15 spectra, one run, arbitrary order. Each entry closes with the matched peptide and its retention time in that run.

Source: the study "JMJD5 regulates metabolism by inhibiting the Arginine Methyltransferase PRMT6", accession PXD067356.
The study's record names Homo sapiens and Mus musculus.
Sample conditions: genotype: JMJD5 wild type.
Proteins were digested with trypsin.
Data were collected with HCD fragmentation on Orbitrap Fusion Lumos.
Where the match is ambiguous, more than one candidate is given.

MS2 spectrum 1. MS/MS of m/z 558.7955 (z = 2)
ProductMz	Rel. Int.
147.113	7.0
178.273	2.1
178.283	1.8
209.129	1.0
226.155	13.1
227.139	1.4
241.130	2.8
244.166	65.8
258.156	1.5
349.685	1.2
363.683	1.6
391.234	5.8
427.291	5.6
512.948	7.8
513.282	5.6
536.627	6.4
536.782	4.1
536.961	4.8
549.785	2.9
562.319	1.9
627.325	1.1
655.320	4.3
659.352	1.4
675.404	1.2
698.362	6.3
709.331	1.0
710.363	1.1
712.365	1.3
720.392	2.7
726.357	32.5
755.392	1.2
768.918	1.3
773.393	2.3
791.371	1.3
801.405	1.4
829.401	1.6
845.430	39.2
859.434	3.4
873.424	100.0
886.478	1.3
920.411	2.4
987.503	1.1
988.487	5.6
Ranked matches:
1) TRFSYAFPK, probability 99%
What each peak is: y1 at 147.113, y2-H2O at 226.155, y2-NH3 at 227.139, b2-NH3 at 241.130, y2 at 244.166, b2 at 258.156, b6²⁺ at 363.683, y3 at 391.234, parent-H2O²⁺ at 549.785, a5 at 627.325, b5 at 655.320, a6 at 698.362, b6-NH3 at 709.331, y6 at 712.365, b6 at 726.357, a7 at 845.430, y7 at 859.434, b7 at 873.424
Recorded at 30.5 min

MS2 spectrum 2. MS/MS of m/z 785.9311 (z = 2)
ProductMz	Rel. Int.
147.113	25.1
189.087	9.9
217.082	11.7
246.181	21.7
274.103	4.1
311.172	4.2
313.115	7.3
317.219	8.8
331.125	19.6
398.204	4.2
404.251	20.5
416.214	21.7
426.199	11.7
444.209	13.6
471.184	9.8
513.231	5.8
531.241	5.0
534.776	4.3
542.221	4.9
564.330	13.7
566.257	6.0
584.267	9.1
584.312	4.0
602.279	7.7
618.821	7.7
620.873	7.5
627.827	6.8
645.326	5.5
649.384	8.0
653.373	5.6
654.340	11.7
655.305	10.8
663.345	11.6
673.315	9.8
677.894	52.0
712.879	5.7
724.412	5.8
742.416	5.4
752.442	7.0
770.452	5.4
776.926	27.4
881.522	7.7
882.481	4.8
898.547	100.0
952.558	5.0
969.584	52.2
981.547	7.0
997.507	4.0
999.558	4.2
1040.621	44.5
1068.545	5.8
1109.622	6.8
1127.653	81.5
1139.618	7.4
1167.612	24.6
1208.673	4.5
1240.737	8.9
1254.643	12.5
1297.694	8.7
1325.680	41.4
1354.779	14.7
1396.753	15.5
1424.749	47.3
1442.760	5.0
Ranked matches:
1) SEGGLSAAPARAVSAVK, probability 99%
What each peak is: y1 at 147.113, a2 at 189.087, b2 at 217.082, y2 at 246.181, b3 at 274.103, int. AAPA at 311.172, b4-H2O at 313.115, y3 at 317.219, b4 at 331.125, y4 at 404.251, a5 at 416.214, b5-H2O at 426.199, b5 at 444.209, b6-H2O at 513.231, b6 at 531.241, b12²⁺ at 534.776, y12²⁺ at 564.330, b7-H2O at 584.267, b13²⁺ at 584.312, b7 at 602.279, b14-H2O²⁺ at 618.821, y13²⁺ at 620.873, b14²⁺ at 627.827, y14²⁺ at 649.384, b15-H2O²⁺ at 654.340, b8-H2O at 655.305, b15²⁺ at 663.345, b8 at 673.315, y15²⁺ at 677.894, b16²⁺ at 712.879, y16²⁺ at 742.416, parent-H2O²⁺ at 776.926, y9-NH3 at 881.522, y9 at 898.547, y10-NH3 at 952.558, y10 at 969.584, b11 at 997.507, y11 at 1040.621, b12 at 1068.545, y12 at 1127.653, a13 at 1139.618, b13 at 1167.612, y13 at 1240.737, b14 at 1254.643, a15 at 1297.694, b15 at 1325.680, y15 at 1354.779, a16 at 1396.753, b16 at 1424.749
Recorded at 28.4 min

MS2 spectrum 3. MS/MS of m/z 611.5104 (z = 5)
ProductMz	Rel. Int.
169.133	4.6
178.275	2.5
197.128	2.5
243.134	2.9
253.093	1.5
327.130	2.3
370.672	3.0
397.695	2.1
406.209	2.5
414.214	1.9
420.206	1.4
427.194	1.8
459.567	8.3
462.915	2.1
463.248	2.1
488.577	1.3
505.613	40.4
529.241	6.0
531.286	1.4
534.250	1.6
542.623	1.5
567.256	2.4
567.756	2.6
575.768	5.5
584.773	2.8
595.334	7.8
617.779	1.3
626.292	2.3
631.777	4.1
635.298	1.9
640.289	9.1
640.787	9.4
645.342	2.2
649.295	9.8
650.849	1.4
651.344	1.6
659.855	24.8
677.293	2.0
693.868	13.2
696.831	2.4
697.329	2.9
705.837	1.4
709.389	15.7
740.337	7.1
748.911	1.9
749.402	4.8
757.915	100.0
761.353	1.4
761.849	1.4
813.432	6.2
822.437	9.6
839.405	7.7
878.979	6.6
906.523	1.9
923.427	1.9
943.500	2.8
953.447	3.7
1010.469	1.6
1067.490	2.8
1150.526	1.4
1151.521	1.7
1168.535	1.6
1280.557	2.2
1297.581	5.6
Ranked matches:
1) LYHDPNVNGGTELEPVEGNPYRRIWK, probability 99%
What each peak is: int. PV-CO at 169.133, int. PV at 197.128, int. EL at 243.134, int. HD at 253.093, int. DPN at 327.130, b6²⁺ at 370.672, b3 at 414.214, b7²⁺ at 420.206, y12³⁺ at 505.613, b4 at 529.241, b10²⁺ at 534.250, b11-H2O²⁺ at 575.768, b11²⁺ at 584.773, y9²⁺ at 595.334, b5 at 626.292, b12-H2O²⁺ at 640.289, b12-NH3²⁺ at 640.787, b12²⁺ at 649.295, y10-H2O²⁺ at 650.849, y10-NH3²⁺ at 651.344, y10²⁺ at 659.855, b13-H2O²⁺ at 696.831, b13-NH3²⁺ at 697.329, b13²⁺ at 705.837, y11²⁺ at 709.389, b6 at 740.337, y12-H2O²⁺ at 748.911, y12-NH3²⁺ at 749.402, y12²⁺ at 757.915, b14-H2O²⁺ at 761.353, b14-NH3²⁺ at 761.849, y13-H2O²⁺ at 813.432, y13²⁺ at 822.437, b7 at 839.405, y14²⁺ at 878.979, y15²⁺ at 943.500, b8 at 953.447, b9 at 1010.469, b10 at 1067.490, b11-H2O at 1150.526, b11-NH3 at 1151.521, b11 at 1168.535, b12-NH3 at 1280.557, b12 at 1297.581
Recorded at 35.6 min

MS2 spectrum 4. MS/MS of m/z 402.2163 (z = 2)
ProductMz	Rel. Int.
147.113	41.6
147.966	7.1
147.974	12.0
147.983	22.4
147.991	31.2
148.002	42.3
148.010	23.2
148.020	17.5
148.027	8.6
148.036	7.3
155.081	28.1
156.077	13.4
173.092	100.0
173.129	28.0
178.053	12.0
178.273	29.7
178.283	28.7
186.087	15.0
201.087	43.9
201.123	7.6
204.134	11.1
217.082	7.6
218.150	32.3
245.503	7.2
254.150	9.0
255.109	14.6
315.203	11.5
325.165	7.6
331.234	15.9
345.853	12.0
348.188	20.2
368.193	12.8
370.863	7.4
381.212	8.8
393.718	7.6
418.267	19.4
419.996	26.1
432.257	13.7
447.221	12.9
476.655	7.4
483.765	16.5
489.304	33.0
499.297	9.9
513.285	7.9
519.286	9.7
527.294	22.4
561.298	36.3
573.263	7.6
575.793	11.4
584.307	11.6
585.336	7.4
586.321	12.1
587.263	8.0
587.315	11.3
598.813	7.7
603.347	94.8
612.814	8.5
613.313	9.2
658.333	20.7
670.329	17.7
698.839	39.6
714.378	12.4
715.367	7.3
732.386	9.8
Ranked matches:
1) AENASLAK, probability 99%
What each peak is: y1 at 147.113, a2 at 173.092, b2 at 201.087, y2-NH3 at 201.123, y2 at 218.150, y3 at 331.234, y4 at 418.267, y5 at 489.304, y6-H2O at 585.336, y6-NH3 at 586.321, y6 at 603.347, y7-H2O at 714.378, y7-NH3 at 715.367, y7 at 732.386
Recorded at 9.1 min

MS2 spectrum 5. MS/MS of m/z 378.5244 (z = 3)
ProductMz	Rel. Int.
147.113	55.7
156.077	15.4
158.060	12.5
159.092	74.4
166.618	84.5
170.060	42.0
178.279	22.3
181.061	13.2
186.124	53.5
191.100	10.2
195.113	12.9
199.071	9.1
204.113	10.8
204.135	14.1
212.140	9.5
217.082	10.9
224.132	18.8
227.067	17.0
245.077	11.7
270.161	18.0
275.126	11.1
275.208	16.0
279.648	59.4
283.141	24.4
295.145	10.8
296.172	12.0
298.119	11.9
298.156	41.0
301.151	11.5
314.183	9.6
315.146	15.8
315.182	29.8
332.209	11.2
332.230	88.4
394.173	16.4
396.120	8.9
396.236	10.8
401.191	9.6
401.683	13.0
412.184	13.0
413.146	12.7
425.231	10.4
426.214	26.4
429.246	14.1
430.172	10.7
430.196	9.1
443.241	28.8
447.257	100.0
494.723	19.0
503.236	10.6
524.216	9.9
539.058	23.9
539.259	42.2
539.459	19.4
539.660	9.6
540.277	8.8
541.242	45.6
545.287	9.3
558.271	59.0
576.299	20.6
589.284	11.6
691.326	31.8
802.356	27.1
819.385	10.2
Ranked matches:
1) KWQDEDGKK, probability 99%
What each peak is: y1 at 147.113, imm(W) at 159.092, y3²⁺ at 166.618, int. GK at 186.124, int. DE-CO at 217.082, y4²⁺ at 224.132, int. DE-H2O at 227.067, int. DE at 245.077, y2 at 275.208, y5-H2O²⁺ at 279.648, b2-NH3 at 298.156, int. DGK at 301.151, int. WQ at 315.146, b2 at 315.182, y3 at 332.230, y7-H2O²⁺ at 401.191, y7-NH3²⁺ at 401.683, b3-H2O at 425.231, b3-NH3 at 426.214, y4-H2O at 429.246, int. WQD at 430.172, int. EDGK at 430.196, b3 at 443.241, y4 at 447.257, y8-NH3²⁺ at 494.723, y8²⁺ at 503.236, b4-NH3 at 541.242, b4 at 558.271, y5 at 576.299, y6 at 691.326, y7-NH3 at 802.356, y7 at 819.385
Recorded at 6.3 min

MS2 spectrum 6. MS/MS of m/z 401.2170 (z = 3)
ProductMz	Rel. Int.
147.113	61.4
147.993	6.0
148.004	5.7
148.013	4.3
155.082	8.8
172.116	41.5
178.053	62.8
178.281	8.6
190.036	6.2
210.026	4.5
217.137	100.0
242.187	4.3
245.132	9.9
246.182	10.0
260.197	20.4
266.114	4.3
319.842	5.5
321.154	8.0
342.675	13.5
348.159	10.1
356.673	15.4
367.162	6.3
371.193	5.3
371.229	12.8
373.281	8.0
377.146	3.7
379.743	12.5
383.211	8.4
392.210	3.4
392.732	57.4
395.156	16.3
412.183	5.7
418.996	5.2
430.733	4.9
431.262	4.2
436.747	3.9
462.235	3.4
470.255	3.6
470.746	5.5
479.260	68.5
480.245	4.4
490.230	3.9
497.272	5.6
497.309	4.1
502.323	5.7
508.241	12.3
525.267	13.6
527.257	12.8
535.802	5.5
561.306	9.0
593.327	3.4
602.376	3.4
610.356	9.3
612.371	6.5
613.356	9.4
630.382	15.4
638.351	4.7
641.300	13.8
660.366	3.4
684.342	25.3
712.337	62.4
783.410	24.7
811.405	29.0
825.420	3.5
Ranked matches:
1) MLPGRTDNAVK, probability 99%
What each peak is: y1 at 147.113, a2 at 217.137, b2 at 245.132, y2 at 246.182, y9³⁺ at 319.842, y8²⁺ at 430.733, y4 at 431.262, y9-H2O²⁺ at 470.255, y9-NH3²⁺ at 470.746, y9²⁺ at 479.260, int. PGRTD at 527.257, y10²⁺ at 535.802, b6-H2O at 638.351, int. PGRTDN at 641.300
Recorded at 20.7 min

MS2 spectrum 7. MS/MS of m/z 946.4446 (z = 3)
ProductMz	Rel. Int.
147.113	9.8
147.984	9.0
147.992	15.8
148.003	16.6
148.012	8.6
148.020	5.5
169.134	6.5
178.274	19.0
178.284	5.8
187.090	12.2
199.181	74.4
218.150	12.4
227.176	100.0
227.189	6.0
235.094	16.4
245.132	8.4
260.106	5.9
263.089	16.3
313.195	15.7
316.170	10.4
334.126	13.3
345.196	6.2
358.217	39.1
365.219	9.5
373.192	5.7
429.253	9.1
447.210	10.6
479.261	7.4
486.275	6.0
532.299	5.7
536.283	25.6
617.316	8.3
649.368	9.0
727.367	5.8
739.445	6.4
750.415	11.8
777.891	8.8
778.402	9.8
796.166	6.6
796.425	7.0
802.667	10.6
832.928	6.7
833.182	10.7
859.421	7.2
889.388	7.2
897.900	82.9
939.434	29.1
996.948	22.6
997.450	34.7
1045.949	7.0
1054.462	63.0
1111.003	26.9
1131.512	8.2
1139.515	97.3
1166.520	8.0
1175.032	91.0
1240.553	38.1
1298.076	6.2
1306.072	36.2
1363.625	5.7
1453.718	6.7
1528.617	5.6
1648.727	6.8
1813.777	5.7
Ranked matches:
1) LLMMAGIDDC[+57.0215]YTSARGC[+57.0215]TATLGNFAK, probability 99%
What each peak is: y1 at 147.113, a2 at 199.181, y2 at 218.150, b2 at 227.176, int. MM-CO at 235.094, int. LM at 245.132, int. MAG at 260.106, int. MM at 263.089, int. MMA at 334.126, b3 at 358.217, y3 at 365.219, int. MAGI at 373.192, int. LMMA at 447.210, y4 at 479.261, y5 at 536.283, b6 at 617.316, y6 at 649.368, y14²⁺ at 727.367, y7 at 750.415, y15²⁺ at 777.891, y16²⁺ at 859.421, y17²⁺ at 939.434, y18²⁺ at 996.948, y18²⁺ iso1 at 997.450, y19-NH3²⁺ at 1045.949, y19²⁺ at 1054.462, y20²⁺ at 1111.003, y21²⁺ at 1139.515, y22-NH3²⁺ at 1166.520, y22²⁺ at 1175.032, y23²⁺ at 1240.553, y24²⁺ at 1306.072, y14 at 1453.718
Recorded at 44.9 min

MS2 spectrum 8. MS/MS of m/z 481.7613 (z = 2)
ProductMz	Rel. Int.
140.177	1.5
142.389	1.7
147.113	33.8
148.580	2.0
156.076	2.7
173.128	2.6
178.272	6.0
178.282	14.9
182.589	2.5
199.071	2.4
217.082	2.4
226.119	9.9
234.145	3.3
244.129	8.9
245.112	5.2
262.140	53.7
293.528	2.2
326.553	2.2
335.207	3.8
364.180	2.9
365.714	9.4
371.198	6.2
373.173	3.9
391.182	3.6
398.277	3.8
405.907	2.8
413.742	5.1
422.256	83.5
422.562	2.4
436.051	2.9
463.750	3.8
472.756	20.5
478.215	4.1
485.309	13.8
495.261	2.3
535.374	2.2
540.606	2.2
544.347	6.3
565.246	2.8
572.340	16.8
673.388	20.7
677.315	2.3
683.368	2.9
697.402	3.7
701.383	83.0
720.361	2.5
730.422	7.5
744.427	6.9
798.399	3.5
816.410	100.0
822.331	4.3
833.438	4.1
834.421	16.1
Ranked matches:
1) KEKVSEDK, probability 99%
What each peak is: y1 at 147.113, int. SE-H2O at 199.071, int. SE at 217.082, y2-H2O at 244.129, y2-NH3 at 245.112, y2 at 262.140, y3-H2O at 373.173, y3 at 391.182, parent-H2O²⁺ at 472.756, y4 at 478.215, b4 at 485.309, a5 at 544.347, b5 at 572.340, a6 at 673.388, b6-H2O at 683.368, b6 at 701.383, b7-H2O at 798.399, b7 at 816.410, y7 at 834.421
Recorded at 15.0 min

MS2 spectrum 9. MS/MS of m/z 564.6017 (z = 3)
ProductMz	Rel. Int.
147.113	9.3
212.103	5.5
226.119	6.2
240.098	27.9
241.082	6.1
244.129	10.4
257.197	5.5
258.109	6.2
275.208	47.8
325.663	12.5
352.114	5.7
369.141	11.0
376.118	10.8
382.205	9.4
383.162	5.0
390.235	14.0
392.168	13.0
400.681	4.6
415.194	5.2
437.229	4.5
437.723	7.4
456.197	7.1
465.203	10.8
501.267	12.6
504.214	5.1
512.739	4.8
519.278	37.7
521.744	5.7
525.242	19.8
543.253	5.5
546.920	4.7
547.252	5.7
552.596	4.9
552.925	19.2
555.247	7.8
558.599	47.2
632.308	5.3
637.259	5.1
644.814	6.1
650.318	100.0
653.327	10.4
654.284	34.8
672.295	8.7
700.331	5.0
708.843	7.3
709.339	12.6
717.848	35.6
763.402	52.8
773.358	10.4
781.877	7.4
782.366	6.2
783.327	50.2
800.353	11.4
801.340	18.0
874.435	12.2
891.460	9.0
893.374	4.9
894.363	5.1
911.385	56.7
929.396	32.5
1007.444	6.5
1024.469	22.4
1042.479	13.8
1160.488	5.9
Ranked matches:
1) EQEREEQLMEDKK, probability 99%
What each peak is: y1 at 147.113, b2-H2O at 240.098, b2-NH3 at 241.082, int. DK at 244.129, y2-H2O at 257.197, b2 at 258.109, y2 at 275.208, y5²⁺ at 325.663, b3-H2O at 369.141, int. MED at 376.118, y6²⁺ at 382.205, y3 at 390.235, b6-H2O²⁺ at 392.168, int. ERE at 415.194, y7-H2O²⁺ at 437.229, y7-NH3²⁺ at 437.723, b7-H2O²⁺ at 456.197, b7²⁺ at 465.203, y4-H2O at 501.267, int. MEDK at 504.214, b8-H2O²⁺ at 512.739, y4 at 519.278, b8²⁺ at 521.744, b4-H2O at 525.242, b4 at 543.253, parent-H2O³⁺ at 558.599, y5-H2O at 632.308, y10-NH3²⁺ at 644.814, y5 at 650.318, y10²⁺ at 653.327, b5-H2O at 654.284, b5 at 672.295, y11-H2O²⁺ at 708.843, y11-NH3²⁺ at 709.339, y11²⁺ at 717.848, y6 at 763.402, y12²⁺ at 781.877, b6-H2O at 783.327, b6 at 801.340, y7-NH3 at 874.435, y7 at 891.460, b7-H2O at 911.385, b7 at 929.396, b8-H2O at 1024.469, b8 at 1042.479
Recorded at 19.3 min

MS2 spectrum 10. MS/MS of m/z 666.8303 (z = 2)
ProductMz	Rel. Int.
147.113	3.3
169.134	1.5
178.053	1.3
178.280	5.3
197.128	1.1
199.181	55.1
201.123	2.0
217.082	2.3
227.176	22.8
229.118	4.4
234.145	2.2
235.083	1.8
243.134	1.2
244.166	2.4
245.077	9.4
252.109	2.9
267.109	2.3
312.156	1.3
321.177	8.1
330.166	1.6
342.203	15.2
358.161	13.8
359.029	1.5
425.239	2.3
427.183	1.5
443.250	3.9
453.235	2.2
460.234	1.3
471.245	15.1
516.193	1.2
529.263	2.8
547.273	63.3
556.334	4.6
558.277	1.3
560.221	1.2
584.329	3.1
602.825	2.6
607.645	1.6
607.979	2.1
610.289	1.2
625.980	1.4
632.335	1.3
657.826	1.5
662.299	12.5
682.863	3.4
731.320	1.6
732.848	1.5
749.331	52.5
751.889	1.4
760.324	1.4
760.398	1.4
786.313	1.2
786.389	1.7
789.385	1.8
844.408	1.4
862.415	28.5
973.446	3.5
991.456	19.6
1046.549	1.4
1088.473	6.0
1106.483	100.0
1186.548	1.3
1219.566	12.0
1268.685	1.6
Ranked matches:
1) LLDELSDPESSK, probability 99%
What each peak is: y1 at 147.113, a2 at 199.181, int. LS at 201.123, int. ES at 217.082, b2 at 227.176, int. LD at 229.118, y2 at 234.145, int. EL at 243.134, int. DE at 245.077, int. ELS-H2O at 312.156, y3 at 321.177, int. ELS at 330.166, b3 at 342.203, int. LDE at 358.161, a4 at 443.250, b4-H2O at 453.235, b4 at 471.245, y5-H2O at 529.263, y5 at 547.273, a5 at 556.334, b5 at 584.329, y11²⁺ at 610.289, parent-H2O²⁺ at 657.826, y6 at 662.299, y7-H2O at 731.320, y7 at 749.331, b7 at 786.389, y8-H2O at 844.408, y8 at 862.415, y9-H2O at 973.446, y9 at 991.456, y10-H2O at 1088.473, y10 at 1106.483, b11 at 1186.548, y11 at 1219.566
Recorded at 32.8 min

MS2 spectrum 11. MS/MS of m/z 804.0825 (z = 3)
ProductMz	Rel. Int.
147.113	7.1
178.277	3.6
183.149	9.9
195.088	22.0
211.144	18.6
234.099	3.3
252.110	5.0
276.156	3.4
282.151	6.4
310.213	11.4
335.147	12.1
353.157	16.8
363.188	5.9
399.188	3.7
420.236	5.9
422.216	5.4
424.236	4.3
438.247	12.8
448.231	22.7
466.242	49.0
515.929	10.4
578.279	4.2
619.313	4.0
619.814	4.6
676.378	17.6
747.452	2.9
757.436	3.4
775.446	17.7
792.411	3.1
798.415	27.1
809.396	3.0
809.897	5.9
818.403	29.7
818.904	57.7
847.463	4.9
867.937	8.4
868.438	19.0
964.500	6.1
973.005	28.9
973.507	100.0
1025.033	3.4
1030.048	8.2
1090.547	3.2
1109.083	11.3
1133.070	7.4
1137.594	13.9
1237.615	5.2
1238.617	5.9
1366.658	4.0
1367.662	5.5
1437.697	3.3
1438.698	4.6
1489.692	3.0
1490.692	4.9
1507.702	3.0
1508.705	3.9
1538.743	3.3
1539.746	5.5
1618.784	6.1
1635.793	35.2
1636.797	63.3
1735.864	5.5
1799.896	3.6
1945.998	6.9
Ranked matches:
1) HGGTIPIVPTAEFQDRISGASEK, probability 99%
What each peak is: y1 at 147.113, int. IP-CO at 183.149, b2 at 195.088, int. IP at 211.144, b3-H2O at 234.099, b3 at 252.110, y2 at 276.156, b6²⁺ at 282.151, int. PIV at 310.213, b4-H2O at 335.147, b4 at 353.157, y3 at 363.188, int. PTAE at 399.188, y8²⁺ at 424.236, a5 at 438.247, b5-H2O at 448.231, b5 at 466.242, y6 at 578.279, y11²⁺ at 619.313, y11²⁺ iso1 at 619.814, b7 at 676.378, a8 at 747.452, b8-H2O at 757.436, b8 at 775.446, parent-NH3³⁺ at 798.415, y15-H2O²⁺ at 809.396, y15-NH3²⁺ at 809.897, y15²⁺ at 818.403, y15²⁺ iso1 at 818.904, y8 at 847.463, y16²⁺ at 867.937, y18-NH3²⁺ at 964.500, y18²⁺ at 973.005, y10 at 1090.547, y11 at 1237.615, y11 iso1 at 1238.617, y12 at 1366.658, y12 iso1 at 1367.662, y13 at 1437.697, y13 iso1 at 1438.698, y14 at 1538.743, y14 iso1 at 1539.746, y15-NH3 at 1618.784, y15 at 1635.793, y15 iso1 at 1636.797
Recorded at 38.1 min

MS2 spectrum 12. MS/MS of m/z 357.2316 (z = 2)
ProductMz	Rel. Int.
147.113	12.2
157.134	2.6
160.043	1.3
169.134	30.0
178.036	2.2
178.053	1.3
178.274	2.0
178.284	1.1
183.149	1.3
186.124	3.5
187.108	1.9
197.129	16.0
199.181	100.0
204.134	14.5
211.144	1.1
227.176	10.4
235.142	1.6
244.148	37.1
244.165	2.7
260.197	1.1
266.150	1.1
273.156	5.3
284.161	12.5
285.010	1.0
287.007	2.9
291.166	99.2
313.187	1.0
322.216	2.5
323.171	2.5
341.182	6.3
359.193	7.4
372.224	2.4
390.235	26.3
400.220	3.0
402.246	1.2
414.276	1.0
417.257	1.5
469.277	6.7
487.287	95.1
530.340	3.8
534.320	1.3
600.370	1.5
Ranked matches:
1) LIPVSGK, probability 99%
What each peak is: y1 at 147.113, int. PV-CO at 169.134, int. IP-CO at 183.149, y2-H2O at 186.124, y2-NH3 at 187.108, int. PV at 197.129, a2 at 199.181, y2 at 204.134, int. IP at 211.144, b2 at 227.176, y5-H2O²⁺ at 235.142, y5²⁺ at 244.148, int. PVS-H2O at 266.150, y3-H2O at 273.156, int. PVS at 284.161, y3 at 291.166, int. PVSG at 341.182, y4-H2O at 372.224, y4 at 390.235, y5-H2O at 469.277, y5 at 487.287, y6 at 600.370
Recorded at 23.2 min

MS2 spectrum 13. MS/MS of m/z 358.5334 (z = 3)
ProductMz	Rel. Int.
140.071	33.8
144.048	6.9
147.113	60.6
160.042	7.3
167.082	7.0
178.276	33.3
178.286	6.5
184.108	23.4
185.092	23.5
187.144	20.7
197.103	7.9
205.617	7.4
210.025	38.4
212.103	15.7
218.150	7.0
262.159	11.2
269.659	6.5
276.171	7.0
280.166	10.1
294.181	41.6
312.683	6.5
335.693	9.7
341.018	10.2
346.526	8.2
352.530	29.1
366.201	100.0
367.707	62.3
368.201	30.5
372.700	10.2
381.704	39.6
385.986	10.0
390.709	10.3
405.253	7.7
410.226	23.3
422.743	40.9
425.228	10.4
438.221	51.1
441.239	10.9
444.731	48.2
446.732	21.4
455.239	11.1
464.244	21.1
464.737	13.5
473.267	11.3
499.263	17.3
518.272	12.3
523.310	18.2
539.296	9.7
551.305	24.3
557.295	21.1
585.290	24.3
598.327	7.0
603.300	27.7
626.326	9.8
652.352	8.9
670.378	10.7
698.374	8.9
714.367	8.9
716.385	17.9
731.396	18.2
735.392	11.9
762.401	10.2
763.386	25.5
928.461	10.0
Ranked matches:
1) QTIGRSHFK, probability 99%
What each peak is: y1 at 147.113, b2-H2O at 212.103, b5-H2O²⁺ at 269.659, y2-H2O at 276.171, y2 at 294.181, parent-H2O³⁺ at 352.530, y6²⁺ at 366.201, b7-H2O²⁺ at 381.704, b7²⁺ at 390.709, y7²⁺ at 422.743, int. GRSH at 438.221, b8-H2O²⁺ at 455.239, b8²⁺ at 464.244, y8²⁺ at 473.267, y4 at 518.272, b5-NH3 at 539.296, b6-NH3 at 626.326, y6-NH3 at 714.367, y6 at 731.396, b7-H2O at 762.401, b7-NH3 at 763.386
Recorded at 12.9 min

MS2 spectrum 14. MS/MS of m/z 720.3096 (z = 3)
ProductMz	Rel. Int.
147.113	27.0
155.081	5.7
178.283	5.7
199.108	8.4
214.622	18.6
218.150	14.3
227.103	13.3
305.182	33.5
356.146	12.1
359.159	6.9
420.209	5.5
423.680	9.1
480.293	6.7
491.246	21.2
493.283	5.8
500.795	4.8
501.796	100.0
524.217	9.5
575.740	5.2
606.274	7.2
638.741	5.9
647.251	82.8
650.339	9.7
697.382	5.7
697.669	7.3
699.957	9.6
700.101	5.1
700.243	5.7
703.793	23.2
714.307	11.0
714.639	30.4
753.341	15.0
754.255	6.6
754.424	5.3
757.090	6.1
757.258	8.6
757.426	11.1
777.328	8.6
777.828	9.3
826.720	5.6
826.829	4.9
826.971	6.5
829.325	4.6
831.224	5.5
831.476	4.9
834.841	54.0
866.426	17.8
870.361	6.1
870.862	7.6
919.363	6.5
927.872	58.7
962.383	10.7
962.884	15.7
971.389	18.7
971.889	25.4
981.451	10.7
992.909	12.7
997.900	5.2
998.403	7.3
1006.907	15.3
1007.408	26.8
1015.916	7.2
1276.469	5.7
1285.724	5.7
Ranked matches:
1) RRDC[+57.0215]EESNMDIFDADSAK, probability 99%
What each peak is: y1 at 147.113, b3²⁺ at 214.622, y2 at 218.150, y3 at 305.182, b5²⁺ at 359.159, y4 at 420.209, b6²⁺ at 423.680, y5 at 491.246, b8²⁺ at 524.217, y6 at 606.274, b10-NH3²⁺ at 638.741, b10²⁺ at 647.251, b11²⁺ at 703.793, parent-H2O³⁺ at 714.307, parent-NH3³⁺ at 714.639, y7 at 753.341, b12²⁺ at 777.328, b12²⁺ iso1 at 777.828, b6-NH3 at 829.325, b13²⁺ at 834.841, y8 at 866.426, b14²⁺ at 870.361, b14²⁺ iso1 at 870.862, b15-NH3²⁺ at 919.363, b15²⁺ at 927.872, b16-H2O²⁺ at 962.383, b16-NH3²⁺ at 962.884, b16²⁺ at 971.389, b16²⁺ iso1 at 971.889, y9 at 981.451, y17-H2O²⁺ at 992.909, b17-H2O²⁺ at 997.900, b17-NH3²⁺ at 998.403, b17²⁺ at 1006.907, b17²⁺ iso1 at 1007.408, b10-NH3 at 1276.469
Recorded at 31.0 min

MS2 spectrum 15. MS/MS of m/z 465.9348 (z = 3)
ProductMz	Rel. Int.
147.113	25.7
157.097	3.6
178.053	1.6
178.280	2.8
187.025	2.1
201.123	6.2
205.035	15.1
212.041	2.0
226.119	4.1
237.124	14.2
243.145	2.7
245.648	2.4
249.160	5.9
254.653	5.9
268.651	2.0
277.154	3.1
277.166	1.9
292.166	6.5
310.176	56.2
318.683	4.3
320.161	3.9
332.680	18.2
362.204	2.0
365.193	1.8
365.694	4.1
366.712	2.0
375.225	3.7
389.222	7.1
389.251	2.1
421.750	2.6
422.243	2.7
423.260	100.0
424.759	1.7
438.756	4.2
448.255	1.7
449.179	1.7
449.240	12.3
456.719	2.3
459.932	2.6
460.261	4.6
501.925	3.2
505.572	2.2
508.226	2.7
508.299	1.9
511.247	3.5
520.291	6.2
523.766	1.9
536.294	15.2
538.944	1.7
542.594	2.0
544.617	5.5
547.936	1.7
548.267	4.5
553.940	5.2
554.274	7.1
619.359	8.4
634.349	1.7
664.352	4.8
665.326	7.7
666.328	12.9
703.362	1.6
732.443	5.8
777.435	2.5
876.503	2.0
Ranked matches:
1) ERLHQLVMNKK, probability 99%
What each peak is: y1 at 147.113, b4²⁺ at 268.651, b5²⁺ at 332.680, b6²⁺ at 389.222, y3 at 389.251, y7-NH3²⁺ at 422.243, b7²⁺ at 438.756, parent-H2O³⁺ at 459.932, parent-NH3³⁺ at 460.261, a4 at 508.299, y4 at 520.291, b4 at 536.294, y5 at 619.359, b5 at 664.352, y6 at 732.443, b6 at 777.435, b7 at 876.503
Recorded at 20.5 min